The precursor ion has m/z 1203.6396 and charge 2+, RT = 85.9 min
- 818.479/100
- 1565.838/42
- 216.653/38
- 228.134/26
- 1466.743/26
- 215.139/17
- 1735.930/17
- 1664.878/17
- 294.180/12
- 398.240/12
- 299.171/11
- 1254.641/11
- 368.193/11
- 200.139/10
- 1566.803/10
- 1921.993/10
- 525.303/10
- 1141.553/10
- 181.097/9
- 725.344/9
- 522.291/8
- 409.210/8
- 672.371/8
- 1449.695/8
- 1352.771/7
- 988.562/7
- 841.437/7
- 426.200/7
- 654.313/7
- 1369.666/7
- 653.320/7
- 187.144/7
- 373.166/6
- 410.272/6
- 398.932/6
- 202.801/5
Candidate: NLASVDAAVVNNSYAVPAKIDFK, probability 99%
Modified residues: none; Calculated mass: 2405.2591 Da; Mass error: +2.3 ppm; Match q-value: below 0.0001; Residues the ladder does not order: N1-L2, S4-V5, D6-A7, N11-V16, P17-K19, F22-K23
Matched peaks: y7+ 818.479 | y14+ 1565.838 | b2+ 228.134 | y13+ 1466.743 | y16+ 1735.930 | y15+ 1664.878 | y2+ 294.180 | b3+ 299.171 | b4-H2O+ 368.193 | a2+ 200.139 | y18+ 1921.993 | PAKID internal 525.303 | b8-NH3+ 725.344 | y4+ 522.291 | y3+ 409.210 | PAKIDF internal 672.371 | b9+ 841.437 | b7-NH3+ 654.313 | b7-H2O+ 653.320 | PAKI internal 410.272

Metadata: The sample was sourced from Streptococcus mutans serotype C. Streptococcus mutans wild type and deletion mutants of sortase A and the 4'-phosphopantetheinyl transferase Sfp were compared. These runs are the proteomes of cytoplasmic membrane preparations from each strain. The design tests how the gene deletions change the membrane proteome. Digestion: trypsin. Acquisition instrument: Q Exactive HF.